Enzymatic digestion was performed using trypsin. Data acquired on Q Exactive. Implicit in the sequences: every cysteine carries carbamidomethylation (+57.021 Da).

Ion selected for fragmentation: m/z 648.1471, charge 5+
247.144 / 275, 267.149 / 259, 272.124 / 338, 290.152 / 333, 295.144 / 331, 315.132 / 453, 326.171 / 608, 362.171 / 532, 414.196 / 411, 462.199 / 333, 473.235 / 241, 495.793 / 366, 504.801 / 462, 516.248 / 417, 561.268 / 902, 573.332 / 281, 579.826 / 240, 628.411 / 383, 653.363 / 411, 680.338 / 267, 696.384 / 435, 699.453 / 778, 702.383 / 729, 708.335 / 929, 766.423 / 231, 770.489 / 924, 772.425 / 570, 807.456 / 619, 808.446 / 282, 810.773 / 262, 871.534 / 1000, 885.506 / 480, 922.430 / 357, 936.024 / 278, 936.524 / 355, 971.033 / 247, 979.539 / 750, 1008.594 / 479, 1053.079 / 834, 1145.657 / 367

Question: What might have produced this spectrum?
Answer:
- VGDAAFFVDPLFSTGVHFALHHTAAAAVLVR	confident, 99%

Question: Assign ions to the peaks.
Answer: {"247.144": "internal-FV", "267.149": "internal-FF-CO", "272.124": "b3", "290.152": "internal-AAF", "295.144": "internal-FF", "315.132": "internal-GDAA", "326.171": "internal-DPL", "362.171": "internal-FVD", "414.196": "b5", "495.793": "y10-H2O^2", "504.801": "y10^2", "561.268": "b6", "573.332": "y11^2", "628.411": "y6", "653.363": "y19^3", "680.338": "a7", "699.453": "y7", "702.383": "y20^3", "708.335": "b7", "770.489": "y8", "772.425": "y22^3", "807.456": "y15^2", "810.773": "y23^3", "871.534": "y9", "885.506": "y17^2", "922.430": "b9", "936.024": "y18^2", "936.524": "y18^2+i", "971.033": "y19-NH3^2", "979.539": "y19^2", "1008.594": "y10", "1053.079": "y20^2", "1145.657": "y11"}

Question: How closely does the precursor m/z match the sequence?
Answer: The deviation from the calculated m/z of 648.1459 is +1.9 ppm.

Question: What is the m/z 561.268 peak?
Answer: The peak at m/z 561.268 comes from b6, that is, the first 6 residues (VGDAAF), charge 1+.